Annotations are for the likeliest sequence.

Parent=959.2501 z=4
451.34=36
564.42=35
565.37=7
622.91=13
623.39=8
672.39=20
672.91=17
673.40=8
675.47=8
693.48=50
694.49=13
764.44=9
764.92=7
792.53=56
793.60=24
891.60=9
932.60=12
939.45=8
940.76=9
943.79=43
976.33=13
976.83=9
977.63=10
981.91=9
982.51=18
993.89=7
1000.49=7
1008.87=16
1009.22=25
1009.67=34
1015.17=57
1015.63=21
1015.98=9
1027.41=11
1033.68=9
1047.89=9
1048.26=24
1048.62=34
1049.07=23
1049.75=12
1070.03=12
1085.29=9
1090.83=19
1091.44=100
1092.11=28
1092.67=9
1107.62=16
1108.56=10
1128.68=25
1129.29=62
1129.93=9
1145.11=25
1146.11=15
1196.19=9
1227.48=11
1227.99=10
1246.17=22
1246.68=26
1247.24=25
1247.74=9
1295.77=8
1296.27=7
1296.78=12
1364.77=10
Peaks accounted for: 451.34 [y(1) +K[TMTpro]], 564.42 [y(2) +L], 693.48 [y(3) +E], 792.53 [y(4) +V], 891.60 [y(5) +V], 1015.17 [y(14)(2+)], 1145.11 [y(16)(2+) +PY], 1246.17 [y(18)(2+) +TT], 1295.77 [y(19)(2+) +V], 1107.62 [b(7)], 622.91 [b(8)(2+) +H], 672.39 [b(9)(2+) +V], 675.47 [y(3)-H2O], 565.37 [y(2) M+1], 694.49 [y(3) M+1], 793.60 [y(4) M+1], 1108.56 [b(7) M+1]
Top candidate: [TMTpro]-VPMM[Oxidation]SLQHVTTPYFRDEELSC[Carbamidomethyl]TVVELK[TMTpro] (50%) / [TMTpro]-VPM[Oxidation]MSLQHVTTPYFRDEELSC[Carbamidomethyl]TVVELK[TMTpro] (40%)

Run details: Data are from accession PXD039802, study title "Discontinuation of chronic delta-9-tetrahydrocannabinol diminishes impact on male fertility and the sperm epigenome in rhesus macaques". The analysed material came from Macaca mulatta. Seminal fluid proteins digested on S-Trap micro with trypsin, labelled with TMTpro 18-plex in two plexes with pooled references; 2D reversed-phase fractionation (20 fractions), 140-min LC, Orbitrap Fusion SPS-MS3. Protein digestion was performed with trypsin. The instrument used was Orbitrap Fusion. The fragment scans are low resolution (about ±0.5 m/z).